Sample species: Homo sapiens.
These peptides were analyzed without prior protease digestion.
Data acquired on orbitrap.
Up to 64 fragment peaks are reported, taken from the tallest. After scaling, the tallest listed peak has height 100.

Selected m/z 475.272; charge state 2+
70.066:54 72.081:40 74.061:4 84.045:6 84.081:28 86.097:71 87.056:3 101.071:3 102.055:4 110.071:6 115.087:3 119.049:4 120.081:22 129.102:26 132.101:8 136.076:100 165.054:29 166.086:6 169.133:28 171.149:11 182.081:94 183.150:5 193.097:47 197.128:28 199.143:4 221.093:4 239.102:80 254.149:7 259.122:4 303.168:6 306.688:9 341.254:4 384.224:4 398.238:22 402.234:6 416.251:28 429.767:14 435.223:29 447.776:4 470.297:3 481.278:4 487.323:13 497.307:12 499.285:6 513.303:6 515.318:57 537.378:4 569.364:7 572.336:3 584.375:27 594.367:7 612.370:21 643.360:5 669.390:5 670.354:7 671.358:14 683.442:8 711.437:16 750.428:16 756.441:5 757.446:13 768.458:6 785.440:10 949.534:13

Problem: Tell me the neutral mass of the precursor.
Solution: The calculation (m/z − 1.00728) × 2 returns 948.529 Da.

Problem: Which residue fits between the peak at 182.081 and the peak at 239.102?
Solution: The gap amounts to 57.021; the matching residue is glycine (G) at residue mass 57.021.

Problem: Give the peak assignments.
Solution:
mz,ion
136.076,immonium Y
182.081,y1
239.102,y2
86.097,immonium L/I
515.318,b5
70.066,immonium P
72.081,immonium V
435.223,y4
169.133,VP-28 internal
416.251,b4
197.128,VP internal
84.081,immonium K-17
584.375,a6
398.238,b4-18
612.370,b6
711.437,b7
949.534,p
487.323,a5
497.307,b5-18
306.688,b6(2+)
683.442,a7
254.149,PVG internal
768.458,b8
303.168,b3
221.093,y2-18
341.254,KLV internal

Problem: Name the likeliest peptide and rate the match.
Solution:
1. SSKLVPVGY | very high, 99%